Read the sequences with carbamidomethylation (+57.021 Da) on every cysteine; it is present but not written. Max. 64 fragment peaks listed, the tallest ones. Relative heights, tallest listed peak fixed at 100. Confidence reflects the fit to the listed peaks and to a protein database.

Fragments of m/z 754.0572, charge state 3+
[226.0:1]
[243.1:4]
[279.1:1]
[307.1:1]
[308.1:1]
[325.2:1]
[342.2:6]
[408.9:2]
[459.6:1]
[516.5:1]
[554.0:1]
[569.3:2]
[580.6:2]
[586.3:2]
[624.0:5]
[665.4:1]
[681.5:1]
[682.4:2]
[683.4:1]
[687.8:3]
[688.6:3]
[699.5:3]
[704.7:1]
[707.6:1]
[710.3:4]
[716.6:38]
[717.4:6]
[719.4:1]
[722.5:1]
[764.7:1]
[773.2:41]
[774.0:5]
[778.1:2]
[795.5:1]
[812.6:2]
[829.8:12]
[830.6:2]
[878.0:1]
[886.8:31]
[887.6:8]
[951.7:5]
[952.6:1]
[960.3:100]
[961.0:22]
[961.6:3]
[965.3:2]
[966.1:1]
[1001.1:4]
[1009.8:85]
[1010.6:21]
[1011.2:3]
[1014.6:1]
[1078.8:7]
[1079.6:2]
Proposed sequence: NQVFNILGQSQNTPQYRPR
Confidence: 0.99
Not ruled out: none found
Elemental formula: C98H154N32O30
Monoisotopic mass: 2259.1509 Da
Precursor error: -0.5 ppm
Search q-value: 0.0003
Neutral mass: 2259.150 Da
Peak identities: 624.0 [y10^2+]; 773.2 [y13^2+]; 960.3 [y16^2+]; 1009.8 [y17^2+]; 342.2 [b3]; 699.5 [b6-NH3]; 716.6 [b6 or y12^2+]; 829.8 [y14^2+ or b7]; 886.8 [y15^2+ or b8]

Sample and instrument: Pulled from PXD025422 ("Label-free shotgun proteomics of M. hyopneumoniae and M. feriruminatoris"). The study covers Mesomycoplasma hyopneumoniae 232 and Mycoplasma feriruminatoris. Washed cell pellets lysed in urea or SDS (FASP) buffer, reduced, alkylated, digested with Lys-C then trypsin, C18 desalted; nanoLC C18 120 min gradient on LTQ-Orbitrap Velos Pro, positive DDA top-20 CID. Sample details: strain: 232; material: cells; medium: Hayflick medium without glucose with 0.5% sodium pyruvate; time: 48 h growth. The digest was prepared with trypsin. Fragment spectra were generated by CID and measured on LTQ Orbitrap Velos. Fragment m/z values are accurate only to about 0.5.